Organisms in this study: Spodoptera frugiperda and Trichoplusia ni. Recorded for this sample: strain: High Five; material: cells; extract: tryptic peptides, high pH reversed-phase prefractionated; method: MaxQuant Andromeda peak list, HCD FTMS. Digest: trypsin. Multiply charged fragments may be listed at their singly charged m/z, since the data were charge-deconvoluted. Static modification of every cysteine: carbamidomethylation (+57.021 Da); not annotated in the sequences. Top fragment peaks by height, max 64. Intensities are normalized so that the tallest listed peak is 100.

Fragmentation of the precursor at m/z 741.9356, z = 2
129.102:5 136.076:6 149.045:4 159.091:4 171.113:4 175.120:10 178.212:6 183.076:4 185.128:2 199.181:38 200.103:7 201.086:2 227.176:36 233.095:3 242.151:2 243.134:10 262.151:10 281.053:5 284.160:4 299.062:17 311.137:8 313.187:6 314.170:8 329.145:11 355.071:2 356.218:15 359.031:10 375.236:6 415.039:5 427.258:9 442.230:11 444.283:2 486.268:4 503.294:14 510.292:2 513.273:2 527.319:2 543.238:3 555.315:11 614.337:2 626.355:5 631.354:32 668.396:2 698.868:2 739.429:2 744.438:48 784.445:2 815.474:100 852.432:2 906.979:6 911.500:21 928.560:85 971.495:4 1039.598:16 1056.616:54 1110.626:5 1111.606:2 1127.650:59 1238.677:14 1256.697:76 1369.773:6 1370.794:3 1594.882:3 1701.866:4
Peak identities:
  175.120 y1 +R
  262.151 y2 +S
  375.236 y3 +L
  503.294 y4 +Q
  631.354 y5 +Q
  744.438 y6 +L
  815.474 y7 +A
  928.560 y8 +L
  1056.616 y9 +Q
  1127.650 y10 +A
  1256.697 y11 +E
  1369.773 y12 +L
  227.176 b2 +IL
  356.218 b3 +E
  427.258 b4 +A
  555.315 b5 +Q
  668.396 b6 +L
  739.429 b7 +A
  486.268 y4-NH3
  1039.598 y9-NH3
  1110.626 y10-NH3
  1238.677 y11-H2O
  199.181 a2
  527.319 a5
  183.076 int(EA-H2O)
  185.128 int(LA)
  200.103 int(AQ)
  201.086 int(EA)
  242.151 int(QL)
  243.134 int(LE)
  311.137 int(EAQ-H2O)
  313.187 int(AQL)
  314.170 int(LEA)
  329.145 int(EAQ)
  442.230 int(LEAQ)
Putative peptide: ILEAQLALQQLSR (0.99)
PTMs: none | Elemental formula: C65H115N19O20 | Theoretical neutral mass: 1481.8566 Da | Matched intensity: 84% | Cleavages seen: 12 of 12 | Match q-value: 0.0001 | Species: Trichoplusia ni | Observed mass: 1481.857 Da | Order taken from the database: none